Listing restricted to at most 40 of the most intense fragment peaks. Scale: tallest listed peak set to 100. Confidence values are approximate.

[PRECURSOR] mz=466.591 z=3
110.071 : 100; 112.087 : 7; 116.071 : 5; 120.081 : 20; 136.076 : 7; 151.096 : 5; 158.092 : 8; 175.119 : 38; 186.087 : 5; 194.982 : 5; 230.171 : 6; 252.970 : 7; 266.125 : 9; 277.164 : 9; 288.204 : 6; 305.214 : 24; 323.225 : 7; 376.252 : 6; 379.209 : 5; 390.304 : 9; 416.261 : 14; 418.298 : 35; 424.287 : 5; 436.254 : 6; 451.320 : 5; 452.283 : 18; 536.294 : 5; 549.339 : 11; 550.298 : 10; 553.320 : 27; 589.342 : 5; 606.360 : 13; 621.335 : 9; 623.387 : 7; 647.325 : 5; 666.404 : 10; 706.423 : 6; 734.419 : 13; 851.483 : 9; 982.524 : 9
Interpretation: [+304.2071]-MNALFEGRR (very strong)
Modified residues: a TMTpro tag on the N-terminus
Elemental formula: C54[13C]7H101N17[15N]2O16S
Theoretical neutral mass: 1396.7570 Da
Matched intensity: 29%
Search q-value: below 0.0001
Organism: Homo sapiens
Observed mass: 1396.751 Da
Order not fixed by the main ion series: F5-R8
Fragment ions: [(112.087, "immonium R-NH3"), (120.081, "immonium F"), (158.092, "y1-NH3"), (175.119, "y1"), (305.214, "tag ion"), (436.254, "b1"), (550.298, "b2"), (621.335, "b3"), (647.325, "y5-NH3"), (706.423, "a4"), (734.419, "b4")]

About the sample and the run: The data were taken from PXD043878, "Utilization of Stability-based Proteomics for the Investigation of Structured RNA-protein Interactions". The sample was obtained from Homo sapiens. The sample: strain: LNCaP; material: nuclear lysate. Digestion of the proteins employed trypsin. Instrument and fragmentation method: Orbitrap Exploris 480, HCD.